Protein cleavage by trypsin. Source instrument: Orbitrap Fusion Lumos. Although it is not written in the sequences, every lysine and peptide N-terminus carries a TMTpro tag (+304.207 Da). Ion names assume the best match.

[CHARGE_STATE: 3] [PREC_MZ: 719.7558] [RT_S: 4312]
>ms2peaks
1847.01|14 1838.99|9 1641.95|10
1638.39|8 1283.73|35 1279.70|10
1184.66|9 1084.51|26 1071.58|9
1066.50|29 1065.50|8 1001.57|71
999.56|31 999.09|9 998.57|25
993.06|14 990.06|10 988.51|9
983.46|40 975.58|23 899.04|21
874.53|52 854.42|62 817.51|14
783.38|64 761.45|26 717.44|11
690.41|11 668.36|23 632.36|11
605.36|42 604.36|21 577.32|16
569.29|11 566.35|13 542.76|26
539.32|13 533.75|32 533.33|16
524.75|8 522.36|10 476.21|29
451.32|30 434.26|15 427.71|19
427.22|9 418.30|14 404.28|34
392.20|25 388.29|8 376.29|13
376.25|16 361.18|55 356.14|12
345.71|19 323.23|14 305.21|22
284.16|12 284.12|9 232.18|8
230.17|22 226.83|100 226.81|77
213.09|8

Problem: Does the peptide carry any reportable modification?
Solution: The answer is no.

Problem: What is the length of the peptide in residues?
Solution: Length: 14 residues.

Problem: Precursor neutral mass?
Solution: Using (m/z − 1.00728) × 3, the mass is 2156.246 Da.

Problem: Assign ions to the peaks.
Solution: y3 +GER = 361.18 | y4 +D = 476.21 | y6 +YK = 1071.58 | y7 +L = 1184.66 | y8 +V = 1283.73 | b3 +SAN = 577.32 | b4 +I = 690.41 | b5 +A = 761.45 | b6 +L = 874.53 | b11²⁺ = 899.04 | tag ion = 305.21

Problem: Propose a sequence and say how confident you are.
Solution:
* SANIALVLYKDGER (very high)

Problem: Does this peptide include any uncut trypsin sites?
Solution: 1 skipped, after K10.

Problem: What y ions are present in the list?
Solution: y3, y4, y6, y7 and y8.

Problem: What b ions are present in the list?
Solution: b3, b4, b5, b6 and b11.